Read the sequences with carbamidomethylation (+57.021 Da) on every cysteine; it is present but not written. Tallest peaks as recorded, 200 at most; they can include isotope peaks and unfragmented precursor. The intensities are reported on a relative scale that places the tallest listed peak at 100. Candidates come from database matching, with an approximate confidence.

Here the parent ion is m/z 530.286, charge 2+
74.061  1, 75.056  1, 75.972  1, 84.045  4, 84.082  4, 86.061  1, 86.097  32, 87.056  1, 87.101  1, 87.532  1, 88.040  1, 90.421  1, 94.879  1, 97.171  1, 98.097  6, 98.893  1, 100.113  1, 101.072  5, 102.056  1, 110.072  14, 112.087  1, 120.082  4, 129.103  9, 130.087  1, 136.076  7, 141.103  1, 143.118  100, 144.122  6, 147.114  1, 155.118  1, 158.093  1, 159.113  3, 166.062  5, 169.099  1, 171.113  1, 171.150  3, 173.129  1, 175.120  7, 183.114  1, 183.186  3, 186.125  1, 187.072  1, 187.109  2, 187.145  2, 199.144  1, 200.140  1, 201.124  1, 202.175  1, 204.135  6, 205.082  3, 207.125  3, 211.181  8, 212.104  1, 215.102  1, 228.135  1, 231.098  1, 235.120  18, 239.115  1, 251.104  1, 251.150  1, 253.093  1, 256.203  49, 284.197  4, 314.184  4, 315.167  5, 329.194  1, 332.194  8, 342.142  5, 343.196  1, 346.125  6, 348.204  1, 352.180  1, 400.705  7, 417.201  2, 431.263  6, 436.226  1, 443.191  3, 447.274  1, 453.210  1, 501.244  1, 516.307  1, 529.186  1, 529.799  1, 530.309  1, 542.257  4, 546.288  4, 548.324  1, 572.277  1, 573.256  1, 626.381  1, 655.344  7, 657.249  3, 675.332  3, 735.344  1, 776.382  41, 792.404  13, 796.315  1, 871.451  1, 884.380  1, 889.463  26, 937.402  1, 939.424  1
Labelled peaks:
  205.082 y2
  342.142 y3
  443.191 y4
  542.257 y5
  655.344 y6
  792.404 y7
  889.463 y8
  171.113 b2
  187.072 y2-H2O
  871.451 y8-H2O
  436.226 y8-H2O++
  143.118 a2
  173.129 VT-CO internal
  183.114 VT-H2O internal
  201.124 VT internal
  207.125 PH-CO internal
  235.120 PH internal
  239.115 TH internal
  251.150 HL internal
  253.093 HD internal
  348.204 IPH internal
  447.274 PHLV internal
  453.210 VTHD internal
  548.324 PHLVT internal
  74.061 immonium T
  86.097 immonium L/I
  88.040 immonium D
  110.072 immonium H
  87.101 immonium L/I iso1
  144.122 a2 iso1
Candidate sequences:
  GIPHLVTHDA (strong, 90%)
Modified residues: none
Elemental formula: C47H74N14O14
Share of listed intensity explained: 50%
Measured neutral mass: 1058.557 Da
Termini: one end was not made by the enzyme

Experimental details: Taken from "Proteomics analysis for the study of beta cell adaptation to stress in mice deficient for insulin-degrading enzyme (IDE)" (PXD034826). The analysed material came from Mus musculus. Recorded for this sample: strain: NOD; material: pancreatic islets. Peptides were generated by digestion with trypsin. The instrument in this experiment was timsTOF. Charge deconvolution was applied to those fragments whose charge was readable.